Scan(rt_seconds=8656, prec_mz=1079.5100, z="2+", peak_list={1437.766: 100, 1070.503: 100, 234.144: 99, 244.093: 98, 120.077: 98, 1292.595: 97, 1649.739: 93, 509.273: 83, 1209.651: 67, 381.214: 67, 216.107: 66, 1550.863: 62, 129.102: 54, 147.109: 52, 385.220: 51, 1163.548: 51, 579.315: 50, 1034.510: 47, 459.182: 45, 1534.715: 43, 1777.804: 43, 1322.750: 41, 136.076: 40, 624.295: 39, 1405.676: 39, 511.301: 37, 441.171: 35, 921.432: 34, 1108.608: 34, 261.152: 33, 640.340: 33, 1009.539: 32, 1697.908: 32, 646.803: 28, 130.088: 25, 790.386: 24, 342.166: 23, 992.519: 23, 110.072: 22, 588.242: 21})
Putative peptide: RIDFSGNMIEEIEDGAFSK
Match confidence: 99%
Alternatives: nothing close
Mods: none
Molecular formula: C93H144N24O33S
Monoisotopic mass: 2157.0048 Da
Precursor mass error: +0.3 ppm
Share of listed intensity explained: 49%
Protein match: Mimecan (OGN, Q9W6H0)
Protein's organism: Gallus gallus
Measured neutral mass: 2157.005 Da
Assignments: y2 +SK (234.144), y3 +F (381.214), y5 +GA (509.273), y6 +D (624.295), b3 +RID (385.220), b7 (790.386), b8 +M (921.432), b9 +I (1034.510), b10 +E (1163.548), b11 +E (1292.595), b11^2 (646.803), b12 +I (1405.676), b13 +E (1534.715), b14 +D (1649.739), b16 +GA (1777.804), y1-H2O (129.102), y1-NH3 (130.088), precursor-H2O^2 (1070.503)
Probable co-eluting peptide: NENTFLDLTVQQIEHLNK (2+, m/z 1078.56): b2 (244.093), b4 (459.182), y4 (511.301), y5 (640.340), y8 (1009.539), y9 (1108.608), y11 (1322.750), y12 (1437.766), y13 (1550.863)

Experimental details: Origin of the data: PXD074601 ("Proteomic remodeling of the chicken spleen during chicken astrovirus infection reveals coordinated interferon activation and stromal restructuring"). The sample originates from Gallus gallus. Conditions of this sample: strain: specific-pathogen-free White Leghorn; material: spleen; time: 4 days post-infection. Enzymatic digestion was performed using trypsin. MS/MS acquired on Q Exactive.